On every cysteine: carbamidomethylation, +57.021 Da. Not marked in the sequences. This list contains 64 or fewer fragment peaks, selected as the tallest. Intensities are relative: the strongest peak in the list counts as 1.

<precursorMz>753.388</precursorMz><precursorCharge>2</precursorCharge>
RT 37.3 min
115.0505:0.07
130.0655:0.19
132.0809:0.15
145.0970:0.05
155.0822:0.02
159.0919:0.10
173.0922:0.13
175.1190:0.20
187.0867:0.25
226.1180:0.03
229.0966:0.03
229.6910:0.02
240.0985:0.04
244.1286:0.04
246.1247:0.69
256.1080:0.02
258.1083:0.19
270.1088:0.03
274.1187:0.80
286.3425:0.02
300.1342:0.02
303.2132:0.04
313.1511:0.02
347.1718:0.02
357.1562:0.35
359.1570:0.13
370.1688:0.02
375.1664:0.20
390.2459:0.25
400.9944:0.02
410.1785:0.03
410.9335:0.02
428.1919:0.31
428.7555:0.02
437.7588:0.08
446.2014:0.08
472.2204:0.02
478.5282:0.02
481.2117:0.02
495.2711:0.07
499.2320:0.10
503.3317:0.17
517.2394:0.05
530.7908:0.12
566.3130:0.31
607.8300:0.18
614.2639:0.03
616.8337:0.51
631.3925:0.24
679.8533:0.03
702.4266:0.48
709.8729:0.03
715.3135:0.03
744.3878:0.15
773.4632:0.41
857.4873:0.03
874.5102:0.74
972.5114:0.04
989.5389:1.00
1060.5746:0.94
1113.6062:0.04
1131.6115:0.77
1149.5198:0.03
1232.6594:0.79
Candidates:
#1 SWTAADTAAQISKR - 0.99
Modified residues: none
Organism: Homo sapiens
Precursor neutral mass: 1504.761 Da
Order not shown by the fragments: none
Fragment assignments: y1 175.1190; y2 303.2132; y3 390.2459; y4 503.3317; y5 631.3925; y6 702.4266; y7 773.4632; y8 874.5102; y8^2 437.7588; y9 989.5389; y9^2 495.2711; y10 1060.5746; y10^2 530.7908; y11 1131.6115; y11^2 566.3130; y12 1232.6594; y12^2 616.8337; y13^2 709.8729; b2 274.1187; b3 375.1664; b4 446.2014; b5 517.2394; y8-17 857.4873; y8-18^2 428.7555; y9-17 972.5114; y11-18 1113.6062; y12-18^2 607.8300; b2-18 256.1080; b3-18 357.1562; b4-18 428.1919; b5-18 499.2320; a2 246.1247; a3 347.1718; prec-18^2 744.3878; TA-28 internal 145.0970; TA-18 internal 155.0822; TA internal 173.0922; TAA-18 internal 226.1180; TAA internal 244.1286; AAD internal 258.1083; TAAD internal 359.1570; immonium W 159.0919

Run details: Organism: Homo sapiens. Cleavage enzyme: trypsin. Peptides were fragmented with HCD.